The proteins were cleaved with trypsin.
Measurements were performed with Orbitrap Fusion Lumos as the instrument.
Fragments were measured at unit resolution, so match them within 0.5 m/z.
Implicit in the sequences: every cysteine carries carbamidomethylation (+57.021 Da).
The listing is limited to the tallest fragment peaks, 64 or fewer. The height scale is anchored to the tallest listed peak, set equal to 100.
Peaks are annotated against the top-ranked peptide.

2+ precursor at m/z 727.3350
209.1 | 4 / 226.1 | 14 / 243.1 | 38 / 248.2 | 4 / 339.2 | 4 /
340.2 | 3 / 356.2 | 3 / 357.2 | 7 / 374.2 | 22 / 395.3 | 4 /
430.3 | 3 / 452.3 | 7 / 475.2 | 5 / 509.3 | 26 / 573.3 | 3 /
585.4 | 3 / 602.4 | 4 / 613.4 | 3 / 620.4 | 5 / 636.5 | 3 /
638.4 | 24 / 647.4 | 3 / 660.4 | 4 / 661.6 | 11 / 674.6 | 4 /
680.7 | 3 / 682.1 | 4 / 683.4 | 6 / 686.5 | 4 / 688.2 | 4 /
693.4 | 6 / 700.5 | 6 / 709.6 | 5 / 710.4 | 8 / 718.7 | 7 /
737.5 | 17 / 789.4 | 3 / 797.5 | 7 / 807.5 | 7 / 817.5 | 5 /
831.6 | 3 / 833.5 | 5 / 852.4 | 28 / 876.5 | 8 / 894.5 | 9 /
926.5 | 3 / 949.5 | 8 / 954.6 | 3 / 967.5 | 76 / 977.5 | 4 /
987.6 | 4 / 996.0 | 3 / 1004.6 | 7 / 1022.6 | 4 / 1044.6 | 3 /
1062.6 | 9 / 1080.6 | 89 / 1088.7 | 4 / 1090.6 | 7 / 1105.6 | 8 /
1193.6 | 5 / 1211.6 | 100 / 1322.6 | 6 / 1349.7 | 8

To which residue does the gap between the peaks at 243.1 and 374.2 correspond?
Spacing 131.1 -> methionine (M), residue mass 131.0.

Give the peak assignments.
248.2 = y2 +TK | 395.3 = y3 +F | 452.3 = y4 +G | 509.3 = y5 +G | 638.4 = y6 +E | 737.5 = y7 +V | 852.4 = y8 +D | 967.5 = y9 +D | 1080.6 = y10 +L | 1211.6 = y11 +M | 243.1 = b2 +NQ | 374.2 = b3 +M | 602.4 = b5 +LD | 620.4 = y6-H2O | 949.5 = y9-H2O | 1062.6 = y10-H2O | 1193.6 = y11-H2O | 1322.6 = y12-NH3 | 661.6 = y12-H2O²⁺ | 226.1 = b2-NH3 | 356.2 = b3-H2O | 357.2 = b3-NH3 | 585.4 = b5-NH3

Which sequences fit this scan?
NQMLDDVEGGFTK
Confidence in the match: 99%

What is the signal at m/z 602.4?
The signal at m/z 602.4 is annotated b5: the first 5 residues (NQMLD), charge 1+.

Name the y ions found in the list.
y2, y3, y4, y5, y6, y7, y8, y9, y10 and y11.